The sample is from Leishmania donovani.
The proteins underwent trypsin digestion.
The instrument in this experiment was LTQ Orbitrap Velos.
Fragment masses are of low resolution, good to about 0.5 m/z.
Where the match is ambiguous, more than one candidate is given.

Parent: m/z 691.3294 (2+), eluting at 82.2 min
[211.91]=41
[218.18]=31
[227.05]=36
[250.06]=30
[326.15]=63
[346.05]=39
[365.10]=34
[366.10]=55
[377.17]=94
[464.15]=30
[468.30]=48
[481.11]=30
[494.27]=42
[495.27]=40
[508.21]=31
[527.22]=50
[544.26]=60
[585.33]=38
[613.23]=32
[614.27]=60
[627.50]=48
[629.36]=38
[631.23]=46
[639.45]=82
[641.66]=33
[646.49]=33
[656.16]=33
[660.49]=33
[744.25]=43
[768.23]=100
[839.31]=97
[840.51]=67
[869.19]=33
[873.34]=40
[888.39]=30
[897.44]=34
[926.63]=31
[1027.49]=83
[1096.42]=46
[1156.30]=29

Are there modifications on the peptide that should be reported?
None.

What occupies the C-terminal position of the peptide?
Arginine [R].

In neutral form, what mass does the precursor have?
The neutral mass is 1380.644 Da, from (m/z − 1.00728) × 2.

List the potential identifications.
- ILQTSAEMMSDR: confident

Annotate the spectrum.
| m/z | ion |
|---|---|
| 227.05 | b2 |
| 377.17 | y3 |
| 508.21 | y4 |
| 614.27 | b6 |
| 639.45 | y5 |
| 768.23 | y6 |
| 839.31 | y7 |
| 926.63 | y8 |
| 1027.49 | y9 |

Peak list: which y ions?
y3, y4, y5, y6, y7, y8 and y9.

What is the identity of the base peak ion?
m/z 768.23 corresponds to y6, i.e. the last 6 residues (EMMSDR), charge 1+.

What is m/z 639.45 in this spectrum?
Assignment for m/z 639.45: y5, i.e. the last 5 residues (MMSDR), charge 1+.